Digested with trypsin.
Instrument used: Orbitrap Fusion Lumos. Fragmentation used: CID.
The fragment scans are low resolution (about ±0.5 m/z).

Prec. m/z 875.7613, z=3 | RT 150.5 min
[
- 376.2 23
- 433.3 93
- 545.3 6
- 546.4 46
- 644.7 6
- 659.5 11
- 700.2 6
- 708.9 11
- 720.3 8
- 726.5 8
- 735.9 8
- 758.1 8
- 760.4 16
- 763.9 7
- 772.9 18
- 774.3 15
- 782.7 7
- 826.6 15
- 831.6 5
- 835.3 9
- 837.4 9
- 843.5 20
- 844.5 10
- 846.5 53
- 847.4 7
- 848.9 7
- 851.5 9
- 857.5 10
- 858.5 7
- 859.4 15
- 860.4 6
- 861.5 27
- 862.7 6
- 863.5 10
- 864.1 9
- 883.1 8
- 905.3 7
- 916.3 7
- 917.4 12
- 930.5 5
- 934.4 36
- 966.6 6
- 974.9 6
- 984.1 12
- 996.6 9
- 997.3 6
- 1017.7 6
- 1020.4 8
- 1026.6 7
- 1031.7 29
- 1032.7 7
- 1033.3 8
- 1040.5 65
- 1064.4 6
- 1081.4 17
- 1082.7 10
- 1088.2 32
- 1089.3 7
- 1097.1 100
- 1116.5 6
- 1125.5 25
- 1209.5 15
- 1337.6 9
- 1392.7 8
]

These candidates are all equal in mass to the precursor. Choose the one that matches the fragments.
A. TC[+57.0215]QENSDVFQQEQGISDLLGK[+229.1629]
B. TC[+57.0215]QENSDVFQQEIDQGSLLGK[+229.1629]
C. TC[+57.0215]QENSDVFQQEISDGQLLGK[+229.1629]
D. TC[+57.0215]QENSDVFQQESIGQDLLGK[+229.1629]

Answer: A (TC[+57.0215]QENSDVFQQEQGISDLLGK[+229.1629]).

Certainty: 0.99
Assigned peaks:
1097.1  b(19) 2+
433.3  y(2)
1040.5  b(18) 2+
846.5  y(13) 2+
546.4  y(3)
934.4  b(8)
1088.2  b(19)-H2O 2+
1031.7  y(8)
861.5  y(6)
1125.5  b(20) 2+
376.2  y(1)
843.5  y(6)-H2O
772.9  y(12) 2+
1081.4  b(9)
1209.5  b(10)
826.6  b(14) 2+
984.1  b(17) 2+
917.4  b(16)-H2O 2+ or b(8)-NH3
659.5  y(4)
708.9  y(11) 2+
1337.6  b(11)
835.3  b(7)
720.3  b(6)
883.1  b(15) 2+
916.3  b(8)-H2O
763.9  y(12)-H2O 2+
1032.7  y(8) isotope
1064.4  b(9)-NH3
1116.5  b(20)-H2O 2+
644.7  y(10) 2+
974.9  b(17)-H2O 2+